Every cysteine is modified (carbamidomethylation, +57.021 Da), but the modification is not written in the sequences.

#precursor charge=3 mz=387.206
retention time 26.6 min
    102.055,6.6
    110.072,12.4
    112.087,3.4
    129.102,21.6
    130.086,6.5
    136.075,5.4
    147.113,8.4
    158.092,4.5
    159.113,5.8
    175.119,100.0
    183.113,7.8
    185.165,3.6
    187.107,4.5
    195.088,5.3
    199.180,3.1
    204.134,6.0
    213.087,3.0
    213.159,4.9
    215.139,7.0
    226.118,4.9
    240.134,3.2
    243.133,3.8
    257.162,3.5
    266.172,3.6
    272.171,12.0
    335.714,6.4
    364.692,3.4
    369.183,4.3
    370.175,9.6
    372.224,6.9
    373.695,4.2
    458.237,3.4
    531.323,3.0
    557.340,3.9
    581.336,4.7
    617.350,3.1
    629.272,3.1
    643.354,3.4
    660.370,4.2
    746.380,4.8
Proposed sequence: QVSVEEAKNR 60% or other 40%
Annotated peaks:
- imm E, 102.06
- imm R-NH3, 112.09
- y1-NH3, 158.09
- y1, 175.12
- y6-H2O(2+), 364.69
- y6(2+), 373.70
- y8-NH3(2+), 458.24
- y6, 746.38

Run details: The material is from Mus musculus. Sample conditions: genotype: wild type; material: forebrain; extract: integral membrane fraction (carbonate-extracted); time: adult. Protease used: trypsin.